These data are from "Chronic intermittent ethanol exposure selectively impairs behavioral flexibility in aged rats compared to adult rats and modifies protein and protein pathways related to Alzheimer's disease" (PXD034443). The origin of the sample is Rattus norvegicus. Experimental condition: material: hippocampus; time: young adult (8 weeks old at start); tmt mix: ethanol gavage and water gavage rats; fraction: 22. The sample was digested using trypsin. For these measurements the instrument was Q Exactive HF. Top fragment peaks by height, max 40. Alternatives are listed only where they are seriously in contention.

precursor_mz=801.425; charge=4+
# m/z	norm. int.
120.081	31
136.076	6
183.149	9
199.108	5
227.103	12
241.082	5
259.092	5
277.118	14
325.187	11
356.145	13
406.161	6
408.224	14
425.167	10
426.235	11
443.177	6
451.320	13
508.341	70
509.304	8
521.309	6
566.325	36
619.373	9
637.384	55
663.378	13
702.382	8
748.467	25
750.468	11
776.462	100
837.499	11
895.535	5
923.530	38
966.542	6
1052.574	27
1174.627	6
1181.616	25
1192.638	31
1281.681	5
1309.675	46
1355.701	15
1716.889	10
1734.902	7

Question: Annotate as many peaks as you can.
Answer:
120.081: F immonium
136.076: Y immonium
199.108: internal-PE-CO
227.103: internal-PE
241.082: internal-EE-H2O
259.092: internal-EE
277.118: internal-FE
325.187: internal-PIN
356.145: internal-PEE
406.161: internal-FEE
426.235: internal-PINT
443.177: internal-PEES
451.320: y1
508.341: y2
509.304: b2
566.325: b3
619.373: y3-H2O
637.384: y3
663.378: b4
702.382: internal-PINTIY
748.467: a5
750.468: y4
776.462: b5
837.499: y5
895.535: a6
923.530: b6
966.542: y6
1052.574: b7
1174.627: y8-H2O
1181.616: b8
1192.638: y8
1281.681: a9
1309.675: b9
1355.701: y9
1716.889: b13-H2O
1734.902: b13

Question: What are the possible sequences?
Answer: (+304.21)-GFGPIFEEQPINTIYPEESLEGK(+304.21) (high)